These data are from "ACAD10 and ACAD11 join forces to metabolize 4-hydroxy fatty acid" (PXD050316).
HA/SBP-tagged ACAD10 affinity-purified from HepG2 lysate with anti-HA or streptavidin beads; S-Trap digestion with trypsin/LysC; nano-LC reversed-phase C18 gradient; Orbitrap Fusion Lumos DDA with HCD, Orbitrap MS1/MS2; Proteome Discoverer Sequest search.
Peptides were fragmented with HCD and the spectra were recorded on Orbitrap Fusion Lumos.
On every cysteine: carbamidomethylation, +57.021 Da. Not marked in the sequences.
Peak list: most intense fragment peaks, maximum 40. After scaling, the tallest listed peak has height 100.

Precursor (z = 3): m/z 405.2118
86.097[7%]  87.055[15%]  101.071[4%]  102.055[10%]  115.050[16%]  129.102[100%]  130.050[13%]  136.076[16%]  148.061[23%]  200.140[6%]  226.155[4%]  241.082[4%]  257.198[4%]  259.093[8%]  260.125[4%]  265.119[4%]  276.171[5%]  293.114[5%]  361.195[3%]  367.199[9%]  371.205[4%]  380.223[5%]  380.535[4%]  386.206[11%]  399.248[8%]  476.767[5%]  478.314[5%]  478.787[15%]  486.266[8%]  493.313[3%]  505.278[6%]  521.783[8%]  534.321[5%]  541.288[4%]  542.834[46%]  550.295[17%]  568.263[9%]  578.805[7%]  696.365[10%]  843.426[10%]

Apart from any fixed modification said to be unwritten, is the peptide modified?
No modifications to list.

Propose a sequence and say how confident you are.
- GGGAKFKKYEE	very strong

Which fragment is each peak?
87.055 -> a2; 102.055 -> immonium E; 115.050 -> b2; 130.050 -> y1-H2O; 136.076 -> immonium Y; 148.061 -> y1; 259.093 -> y2-H2O; 367.199 -> y9+++; 371.205 -> b5; 386.206 -> y10+++; 486.266 -> y7++; 521.783 -> y8++; 541.288 -> y9-H2O++; 550.295 -> y9++; 568.263 -> y4; 578.805 -> y10++; 843.426 -> y6